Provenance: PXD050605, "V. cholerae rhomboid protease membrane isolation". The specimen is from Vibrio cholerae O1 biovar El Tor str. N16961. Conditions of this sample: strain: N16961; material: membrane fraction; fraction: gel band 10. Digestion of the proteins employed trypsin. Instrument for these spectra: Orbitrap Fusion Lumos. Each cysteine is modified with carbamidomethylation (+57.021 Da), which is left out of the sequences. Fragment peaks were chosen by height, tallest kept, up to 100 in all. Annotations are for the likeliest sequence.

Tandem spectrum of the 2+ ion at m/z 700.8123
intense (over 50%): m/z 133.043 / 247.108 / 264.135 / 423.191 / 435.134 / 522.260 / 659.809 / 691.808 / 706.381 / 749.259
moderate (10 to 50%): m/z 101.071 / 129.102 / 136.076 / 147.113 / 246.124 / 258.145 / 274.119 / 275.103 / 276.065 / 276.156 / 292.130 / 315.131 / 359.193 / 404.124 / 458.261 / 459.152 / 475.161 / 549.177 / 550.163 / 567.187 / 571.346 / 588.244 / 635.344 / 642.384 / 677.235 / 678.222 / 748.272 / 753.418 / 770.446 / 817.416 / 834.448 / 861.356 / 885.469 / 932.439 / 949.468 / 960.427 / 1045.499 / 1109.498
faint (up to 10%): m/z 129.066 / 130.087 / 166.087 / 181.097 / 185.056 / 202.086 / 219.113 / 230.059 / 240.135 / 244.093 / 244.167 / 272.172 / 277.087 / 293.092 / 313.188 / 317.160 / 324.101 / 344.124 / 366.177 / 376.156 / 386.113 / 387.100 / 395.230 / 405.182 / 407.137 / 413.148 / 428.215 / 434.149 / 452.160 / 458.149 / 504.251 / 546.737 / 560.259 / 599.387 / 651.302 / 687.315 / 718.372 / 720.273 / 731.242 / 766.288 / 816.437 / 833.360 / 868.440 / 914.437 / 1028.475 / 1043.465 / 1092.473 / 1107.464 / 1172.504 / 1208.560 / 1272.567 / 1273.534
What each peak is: 147.11 is y(1) +K; 276.16 is y(2) +E; 423.19 is y(3) +M(ox); 522.26 is y(4) +V; 635.34 is y(5) +I; 706.38 is y(6) +A; 949.47 is y(8) +DQ; 1109.50 is y(9) +C; 1272.57 is y(10) +Y; 292.13 is b(2) +QY; 452.16 is b(3) +C; 567.19 is b(4) +D; 766.29 is b(6) +QA; 129.10 is y(1)-H2O; 130.09 is y(1)-NH3; 258.15 is y(2)-H2O; 359.19 is y(3)-CH4SO; 405.18 is y(3)-H2O; 458.26 is y(4)-CH4SO; 504.25 is y(4)-H2O; 571.35 is y(5)-CH4SO; 642.38 is y(6)-CH4SO; 770.45 is y(7)-CH4SO; 816.44 is y(7)-H2O; 817.42 is y(7)-NH3; 885.47 is y(8)-CH4SO; 932.44 is y(8)-NH3; 1045.50 is y(9)-CH4SO; 1092.47 is y(9)-NH3; 546.74 is y(9)-NH3++; 1208.56 is y(10)-CH4SO; 274.12 is b(2)-H2O; 275.10 is b(2)-NH3; 434.15 is b(3)-H2O; 435.13 is b(3)-NH3; 549.18 is b(4)-H2O; 550.16 is b(4)-NH3; 677.24 is b(5)-H2O; 678.22 is b(5)-NH3; 748.27 is b(6)-H2O; 749.26 is b(6)-NH3; 861.36 is b(7)-H2O; 960.43 is b(8)-H2O; 1107.46 is b(9)-H2O; 101.07 is a(1); 264.14 is a(2); 691.81 is p-H2O++; 244.09 is int. DQ; 276.07 is int. CD; 277.09 is int. M(ox)E; 313.19 is int. QAI; 315.13 is int. DQA; 324.10 is int. YC; 376.16 is int. VM(ox)E; 404.12 is int. CDQ; 428.22 is int. DQAI; 475.16 is int. CDQA; 133.04 is Imm-C(cam); 136.08 is Imm-Y
Candidates, best first:
1. QYCDQAIVM(ox)EK | 99%
Modifications: oxidation on M9
Molecular formula: C58H93N15O21S2
Monoisotopic mass: 1399.6112 Da
Precursor mass error: -0.8 ppm
Share of listed intensity explained: 79%
Bonds covered: 10 of 10
From protein: Lipopolysaccharide/O-antigen transport protein (VC_0247, Q9KVA2)
Residues: 239-249
Species: Vibrio cholerae
Observed mass: 1399.610 Da
Order not fixed by the main ion series: none